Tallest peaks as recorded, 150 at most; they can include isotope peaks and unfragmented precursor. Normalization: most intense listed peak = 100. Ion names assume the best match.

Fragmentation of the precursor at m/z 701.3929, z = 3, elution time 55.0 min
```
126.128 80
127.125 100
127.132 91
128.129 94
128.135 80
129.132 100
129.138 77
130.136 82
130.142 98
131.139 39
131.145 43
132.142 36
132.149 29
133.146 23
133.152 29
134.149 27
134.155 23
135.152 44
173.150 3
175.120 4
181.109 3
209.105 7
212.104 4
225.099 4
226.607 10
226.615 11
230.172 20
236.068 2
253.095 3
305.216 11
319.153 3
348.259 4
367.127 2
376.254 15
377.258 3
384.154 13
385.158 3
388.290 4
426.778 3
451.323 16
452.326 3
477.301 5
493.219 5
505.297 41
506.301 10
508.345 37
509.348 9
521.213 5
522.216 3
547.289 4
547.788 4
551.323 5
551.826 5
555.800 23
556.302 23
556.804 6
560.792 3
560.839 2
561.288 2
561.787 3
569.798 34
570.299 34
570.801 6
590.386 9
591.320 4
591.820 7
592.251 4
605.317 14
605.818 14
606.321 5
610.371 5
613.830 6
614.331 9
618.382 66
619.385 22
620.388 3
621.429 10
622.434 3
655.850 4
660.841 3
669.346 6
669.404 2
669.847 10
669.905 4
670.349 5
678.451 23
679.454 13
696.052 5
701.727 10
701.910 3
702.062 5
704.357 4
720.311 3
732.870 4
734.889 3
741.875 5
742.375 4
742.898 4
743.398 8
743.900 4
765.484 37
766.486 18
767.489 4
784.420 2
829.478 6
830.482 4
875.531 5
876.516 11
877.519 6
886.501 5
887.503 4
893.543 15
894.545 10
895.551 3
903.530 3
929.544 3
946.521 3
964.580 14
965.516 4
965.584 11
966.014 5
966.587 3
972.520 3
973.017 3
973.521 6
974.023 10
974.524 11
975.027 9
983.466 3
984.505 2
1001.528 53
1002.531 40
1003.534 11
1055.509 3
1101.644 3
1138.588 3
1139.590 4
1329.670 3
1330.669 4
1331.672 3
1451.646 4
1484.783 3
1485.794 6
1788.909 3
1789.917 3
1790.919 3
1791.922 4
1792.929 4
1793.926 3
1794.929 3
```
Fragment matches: 126.13 (reporter), 127.13 (reporter), 127.13 (reporter), 128.13 (reporter), 128.14 (reporter), 129.13 (reporter), 129.14 (reporter), 130.14 (reporter), 130.14 (reporter), 131.14 (reporter), 131.15 (reporter), 132.14 (reporter), 132.15 (reporter), 133.15 (reporter), 133.15 (reporter), 134.15 (reporter), 134.16 (reporter), 135.15 (reporter), 181.11 (int HA-CO), 209.11 (int HA), 212.10 (int PN), 225.10 (int DH-CO), 253.10 (int DH), 305.22 (cleaved tag), 348.26 (a1), 376.25 (b1), 377.26 (b1 isotope), 384.15 (int PNGD), 385.16 (int PNGD isotope), 451.32 (y1), 452.33 (y1 isotope), 477.30 (a2), 505.30 (b2), 506.30 (b2 isotope), 508.35 (y2), 509.35 (y2 isotope), 521.21 (int PNGDH), 522.22 (int PNGDH isotope), 551.32 (y8++), 551.83 (y8++ isotope), 560.79 (b8-H2O++), 569.80 (b8++), 570.30 (b8++ isotope), 570.80 (b8++ 2nd isotope), 590.39 (a3), 592.25 (int PNGDHA), 605.32 (b9++), 605.82 (b9++ isotope), 606.32 (b9++ 2nd isotope), 618.38 (b3), 619.39 (b3 isotope), 620.39 (b3 2nd isotope), 621.43 (y3), 622.43 (y3 isotope), 669.35 (b10++), 669.85 (b10++ isotope), 670.35 (b10++ 2nd isotope), 678.45 (y4), 679.45 (y4 isotope), 742.90 (y12++), 765.48 (y5), 766.49 (y5 isotope), 767.49 (y5 2nd isotope), 829.48 (b5), 830.48 (b5 isotope), 875.53 (y6-H2O), 876.52 (y6-NH3), 877.52 (y6-NH3 isotope), 886.50 (b6), 887.50 (b6 isotope), 893.54 (y6), 894.55 (y6 isotope), 895.55 (y6 2nd isotope), 964.58 (y7), 965.58 (y7 isotope), 966.59 (y7 2nd isotope), 984.51 (b7-NH3), 1001.53 (b7), 1002.53 (b7 isotope), 1003.53 (b7 2nd isotope), 1101.64 (y8), 1138.59 (b8), 1484.78 (y12), 1485.79 (y12 isotope)
Candidates, best first:
- [TMTpro]-AELPNGDHAQSGLGK[TMTpro] - 0.99
Modified residues: a TMTpro tag on the N-terminus and a TMTpro tag on K15
Formula: C78[13C]14H150N22[15N]4O29
Explained intensity: 84%
Bonds covered: 13 of 14
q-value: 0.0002
Protein's organism: Mus musculus
Precursor neutral mass: 2101.157 Da
Stretches of unproven order: P4-N5

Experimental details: Biological source: Mus musculus. Sample conditions: run type: fraction series; material: neocortex; fraction: basic pH fraction 64. The proteins were cleaved with trypsin. Instrument used: Orbitrap Exploris 480. Fragmentation used: HCD.